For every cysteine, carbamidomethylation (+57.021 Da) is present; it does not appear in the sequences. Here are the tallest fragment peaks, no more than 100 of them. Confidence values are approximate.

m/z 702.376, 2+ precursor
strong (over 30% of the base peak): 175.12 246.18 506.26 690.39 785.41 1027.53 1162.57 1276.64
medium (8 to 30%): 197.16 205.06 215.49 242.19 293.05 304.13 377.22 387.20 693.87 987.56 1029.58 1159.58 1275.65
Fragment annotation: b_2 242.19; y_2 246.18; y_3 377.22; y_4 506.26; y_6 690.39; parent-NH3²⁺ 693.87; b_7 785.41; b_9 1027.53; y_10 1162.57; y_11 1275.65
Candidate: KLDEEVALEMVK [high]
Theoretical neutral mass: 1402.7378 Da
Intensity explained: 60%
Cleavages seen: 7 of 11
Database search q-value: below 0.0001
Source protein: Adenosylhomocysteinase (ahcY, Q9I685)
Organism: Pseudomonas aeruginosa
Measured neutral mass: 1402.737 Da

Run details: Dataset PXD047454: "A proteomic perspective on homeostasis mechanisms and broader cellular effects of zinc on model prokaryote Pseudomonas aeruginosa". The sample under study is from Pseudomonas aeruginosa PAO1. Conditions of this sample: material: cells; medium: M9 minimal medium; time: 16 h (mid-log phase). The enzyme used for digestion was trypsin. For these measurements the instrument was Q Exactive.